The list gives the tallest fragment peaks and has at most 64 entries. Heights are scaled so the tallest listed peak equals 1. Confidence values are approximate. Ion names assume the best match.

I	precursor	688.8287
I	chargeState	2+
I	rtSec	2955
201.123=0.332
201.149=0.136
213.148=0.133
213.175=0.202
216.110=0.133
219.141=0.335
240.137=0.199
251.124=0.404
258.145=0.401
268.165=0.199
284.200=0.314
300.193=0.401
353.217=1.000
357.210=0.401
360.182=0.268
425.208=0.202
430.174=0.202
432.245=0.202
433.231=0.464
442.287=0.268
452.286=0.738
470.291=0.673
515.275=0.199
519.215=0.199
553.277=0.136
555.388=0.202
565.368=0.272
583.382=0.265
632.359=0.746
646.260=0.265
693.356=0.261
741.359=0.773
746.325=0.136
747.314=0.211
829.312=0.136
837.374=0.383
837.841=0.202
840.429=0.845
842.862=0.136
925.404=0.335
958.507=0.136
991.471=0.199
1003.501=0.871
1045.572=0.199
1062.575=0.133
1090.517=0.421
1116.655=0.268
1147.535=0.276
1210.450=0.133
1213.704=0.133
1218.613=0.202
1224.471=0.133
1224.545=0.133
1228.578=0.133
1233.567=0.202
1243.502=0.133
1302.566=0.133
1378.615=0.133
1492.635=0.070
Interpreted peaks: 1003.501 -> y8; 840.429 -> y7; 741.359 -> y6; 1090.517 -> y9; 1147.535 -> y10; 519.215 -> b6-H2O; 553.277 -> y4
Sequence: ASAGSYVSTQMFK (prob. 99%)
Modifications: none
Theoretical neutral mass: 1375.6442 Da
Error: -1.0 ppm
Intensity explained: 20%
Bonds covered: 6 of 12
Measured neutral mass: 1375.643 Da
Stretches of unproven order: A1-A3, S8-T9, Q10-K13

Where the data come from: The biological material was derived from Oncorhynchus mykiss. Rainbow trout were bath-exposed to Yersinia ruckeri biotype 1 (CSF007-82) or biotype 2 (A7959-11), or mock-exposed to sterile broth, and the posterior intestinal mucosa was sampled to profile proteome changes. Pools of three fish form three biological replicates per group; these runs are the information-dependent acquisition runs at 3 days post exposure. Sample details: material: posterior intestinal mucosa; treatment: Yersinia ruckeri biotype 2 (A7959-11) bath exposure; time: 3 days post exposure; extract: FASP tryptic digest. Enzymatic digestion was performed using trypsin. Spectra were acquired on TripleTOF 5600.